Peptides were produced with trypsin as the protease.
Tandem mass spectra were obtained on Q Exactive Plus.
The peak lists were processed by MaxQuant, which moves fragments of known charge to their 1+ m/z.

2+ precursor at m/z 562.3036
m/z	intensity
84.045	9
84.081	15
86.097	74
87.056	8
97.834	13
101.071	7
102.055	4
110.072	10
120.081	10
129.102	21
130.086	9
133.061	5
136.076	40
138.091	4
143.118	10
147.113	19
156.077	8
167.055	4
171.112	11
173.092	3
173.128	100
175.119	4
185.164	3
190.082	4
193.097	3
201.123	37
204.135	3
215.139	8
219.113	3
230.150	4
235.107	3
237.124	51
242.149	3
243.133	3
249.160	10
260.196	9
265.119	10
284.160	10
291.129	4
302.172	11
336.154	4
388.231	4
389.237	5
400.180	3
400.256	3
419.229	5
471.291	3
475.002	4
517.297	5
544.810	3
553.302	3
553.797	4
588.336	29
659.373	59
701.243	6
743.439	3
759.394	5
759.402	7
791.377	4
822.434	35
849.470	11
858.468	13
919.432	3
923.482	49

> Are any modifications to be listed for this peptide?
No.

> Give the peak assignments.
84.045	Imm-E-H2O
84.081	Imm-K-NH3
86.097	Imm-L/I
101.071	Imm-Q
102.055	Imm-E
129.102	y1-H2O
130.086	y1-NH3
136.076	Imm-Y
147.113	y1
173.128	a2
201.123	b2
215.139	int(LT)
235.107	int(YA)
237.124	int(TY-CO)
243.133	int(EL)
260.196	y2
265.119	int(TY)
284.160	b3-H2O
302.172	b3
336.154	int(TYA)
389.237	y3
400.180	int(AAQE)
517.297	y4
553.302	precursor-H2O^2
588.336	y5
659.373	y6
822.434	y7
923.482	y8

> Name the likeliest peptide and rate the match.
  SLTYAAQELK, probability 99%

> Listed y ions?
y1, y2, y3, y4, y5, y6, y7 and y8.